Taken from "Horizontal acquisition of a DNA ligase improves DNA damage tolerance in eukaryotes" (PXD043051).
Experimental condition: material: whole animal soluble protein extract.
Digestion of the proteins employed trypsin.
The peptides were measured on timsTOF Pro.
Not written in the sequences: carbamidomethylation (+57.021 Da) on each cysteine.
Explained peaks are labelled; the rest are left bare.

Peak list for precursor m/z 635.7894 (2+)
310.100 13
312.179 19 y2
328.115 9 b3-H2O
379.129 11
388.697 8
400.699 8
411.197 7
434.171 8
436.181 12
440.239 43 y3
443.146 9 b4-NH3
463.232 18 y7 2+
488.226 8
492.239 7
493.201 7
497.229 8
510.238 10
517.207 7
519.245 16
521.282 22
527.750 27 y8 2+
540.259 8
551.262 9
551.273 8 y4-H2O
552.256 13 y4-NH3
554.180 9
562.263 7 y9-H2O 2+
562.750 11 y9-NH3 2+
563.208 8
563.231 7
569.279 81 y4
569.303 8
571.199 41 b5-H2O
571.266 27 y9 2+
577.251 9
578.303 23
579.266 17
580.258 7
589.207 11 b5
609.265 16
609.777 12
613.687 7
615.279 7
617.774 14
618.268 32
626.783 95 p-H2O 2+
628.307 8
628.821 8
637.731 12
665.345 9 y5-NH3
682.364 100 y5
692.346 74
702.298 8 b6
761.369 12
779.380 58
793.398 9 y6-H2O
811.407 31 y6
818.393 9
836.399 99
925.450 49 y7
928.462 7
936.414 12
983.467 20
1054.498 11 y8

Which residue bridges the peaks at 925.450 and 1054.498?
gap=129.048; residue=glutamate (E); residue mass=129.043

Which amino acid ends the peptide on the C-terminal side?
R, arginine.

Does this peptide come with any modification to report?
No reportable modification.

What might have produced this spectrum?
ESENELEQHR
Match probability: 0.99

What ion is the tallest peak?
The ion at m/z 682.364 is y5, corresponding to the last 5 residues (LEQHR), charge 1+.

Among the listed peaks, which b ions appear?
b5 and b6.

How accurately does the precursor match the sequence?
+4.5 ppm, based on a calculated m/z of 635.7866.

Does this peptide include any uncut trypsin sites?
Missed sites: 0.